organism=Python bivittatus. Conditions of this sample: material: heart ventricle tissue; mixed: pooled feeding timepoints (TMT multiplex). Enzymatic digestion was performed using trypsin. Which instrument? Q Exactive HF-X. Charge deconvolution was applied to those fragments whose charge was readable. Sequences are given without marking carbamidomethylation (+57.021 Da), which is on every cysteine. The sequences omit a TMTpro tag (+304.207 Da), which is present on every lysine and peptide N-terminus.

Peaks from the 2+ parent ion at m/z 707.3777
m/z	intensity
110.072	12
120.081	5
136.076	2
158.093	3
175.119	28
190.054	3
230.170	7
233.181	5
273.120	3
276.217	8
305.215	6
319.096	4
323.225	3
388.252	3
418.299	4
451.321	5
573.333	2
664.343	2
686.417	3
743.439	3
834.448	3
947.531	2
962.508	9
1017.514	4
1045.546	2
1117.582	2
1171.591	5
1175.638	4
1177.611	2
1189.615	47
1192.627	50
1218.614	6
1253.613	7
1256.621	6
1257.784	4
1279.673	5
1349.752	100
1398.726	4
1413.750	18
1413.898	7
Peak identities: y1 +R 175.119 | y6 664.343 | y8 +GL 834.448 | y10 +GA 962.508 | y1-NH3 158.093 | y2-NH3 273.120 | b4-CH4SO 573.333 | b5-CH4SO 686.417 | b6-CH4SO 743.439 | b8-CH4SO 947.531 | b10-CH4SO 1175.638 | precursor 1413.750 | immonium F 120.081 | tag ion 305.215
Match: M(+15.99)GAGLGFGLDR
Chance of being right: 0.90
Next best: none in contention
Modified residues: oxidation on M1; Elemental formula: C55[13C]7H101N15[15N]2O18S; Precursor mass error: +0.1 ppm; Matched intensity: 23%; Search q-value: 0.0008; Protein: Heterogeneous nuclear ribonucleoprotein M isoform X1 (HNRNPM, A0A9F2R6X1); Location: 394-404; Precursor neutral mass: 1412.741 Da